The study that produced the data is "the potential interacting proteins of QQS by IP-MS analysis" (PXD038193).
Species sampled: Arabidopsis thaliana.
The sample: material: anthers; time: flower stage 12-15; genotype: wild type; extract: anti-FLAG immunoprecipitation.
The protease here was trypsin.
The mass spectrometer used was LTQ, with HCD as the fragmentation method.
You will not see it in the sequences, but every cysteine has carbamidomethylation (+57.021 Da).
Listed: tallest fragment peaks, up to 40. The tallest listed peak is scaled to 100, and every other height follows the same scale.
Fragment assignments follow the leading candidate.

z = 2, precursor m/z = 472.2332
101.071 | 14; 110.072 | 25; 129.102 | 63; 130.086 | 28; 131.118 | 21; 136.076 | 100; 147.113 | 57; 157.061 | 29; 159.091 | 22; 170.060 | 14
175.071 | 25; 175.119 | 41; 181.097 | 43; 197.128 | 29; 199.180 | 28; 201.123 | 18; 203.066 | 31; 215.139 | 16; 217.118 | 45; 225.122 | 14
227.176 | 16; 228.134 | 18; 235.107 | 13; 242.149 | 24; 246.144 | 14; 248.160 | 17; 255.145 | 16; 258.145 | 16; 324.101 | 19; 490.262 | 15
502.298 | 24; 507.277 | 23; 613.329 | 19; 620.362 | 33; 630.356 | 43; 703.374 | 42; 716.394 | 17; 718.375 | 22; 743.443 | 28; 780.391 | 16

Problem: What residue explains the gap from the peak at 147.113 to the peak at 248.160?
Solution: The gap amounts to 101.047; the matching residue is threonine (T) at residue mass 101.048.

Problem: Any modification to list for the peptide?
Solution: No.

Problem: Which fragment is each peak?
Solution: 147.11 y1, 248.16 y2, 507.28 y5, 620.36 y6, 780.39 y7, 324.10 b2, 129.10 y1-H2O, 130.09 y1-NH3, 136.08 imm Y

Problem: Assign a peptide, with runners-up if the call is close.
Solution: YCITGTTK (secure)

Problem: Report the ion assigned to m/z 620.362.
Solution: m/z 620.362 is labelled y6, which refers to the last 6 residues (ITGTTK), charge 1+.

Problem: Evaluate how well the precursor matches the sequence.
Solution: The calculated value is m/z 472.2313, and the resulting error is +4.0 ppm.